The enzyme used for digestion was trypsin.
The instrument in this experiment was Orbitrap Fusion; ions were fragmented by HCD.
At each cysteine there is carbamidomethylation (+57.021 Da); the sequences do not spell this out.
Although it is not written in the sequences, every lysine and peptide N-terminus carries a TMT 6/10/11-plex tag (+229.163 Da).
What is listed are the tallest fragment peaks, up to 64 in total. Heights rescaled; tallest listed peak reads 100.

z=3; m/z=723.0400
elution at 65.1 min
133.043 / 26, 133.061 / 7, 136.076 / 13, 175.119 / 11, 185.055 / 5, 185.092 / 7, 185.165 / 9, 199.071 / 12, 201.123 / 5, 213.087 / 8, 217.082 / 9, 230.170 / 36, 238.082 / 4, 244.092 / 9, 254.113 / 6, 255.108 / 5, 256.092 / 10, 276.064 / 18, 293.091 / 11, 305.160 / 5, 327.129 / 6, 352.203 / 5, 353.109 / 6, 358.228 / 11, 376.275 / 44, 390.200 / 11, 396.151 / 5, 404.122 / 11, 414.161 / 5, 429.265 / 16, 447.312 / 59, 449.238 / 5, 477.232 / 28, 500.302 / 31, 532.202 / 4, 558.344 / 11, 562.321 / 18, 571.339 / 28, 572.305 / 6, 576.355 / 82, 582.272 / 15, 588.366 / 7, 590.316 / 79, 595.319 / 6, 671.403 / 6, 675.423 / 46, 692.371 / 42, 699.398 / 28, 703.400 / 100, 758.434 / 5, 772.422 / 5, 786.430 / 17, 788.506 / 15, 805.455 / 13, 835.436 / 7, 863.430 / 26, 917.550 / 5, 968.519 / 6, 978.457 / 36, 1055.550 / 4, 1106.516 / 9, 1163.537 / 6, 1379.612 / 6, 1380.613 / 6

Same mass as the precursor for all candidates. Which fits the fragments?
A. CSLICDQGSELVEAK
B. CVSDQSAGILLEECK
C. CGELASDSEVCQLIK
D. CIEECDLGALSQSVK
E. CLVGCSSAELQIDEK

A
Matched b and y ions: 15 for A, 2 for B, 2 for C, 2 for D and 2 for E.

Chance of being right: 0.99
Matched peaks:
  133.043 Imm-C(cam)
  199.071 internal SE-H2O
  201.123 internal SL
  217.082 internal SE
  230.170 whole tag
  244.092 internal DQ
  276.064 internal CD
  376.275 y1
  390.200 b1
  404.122 internal CDQ
  447.312 y2
  449.238 a2
  477.232 b2
  558.344 y3-H2O
  562.321 a3
  572.305 b3-H2O
  576.355 y3
  590.316 b3
  675.423 y4
  703.400 b4
  788.506 y5
  835.436 a5
  863.430 b5
  917.550 y6
  978.457 b6
  1106.516 b7
  1163.537 b8
  1379.612 b10
  1380.613 b10 M+1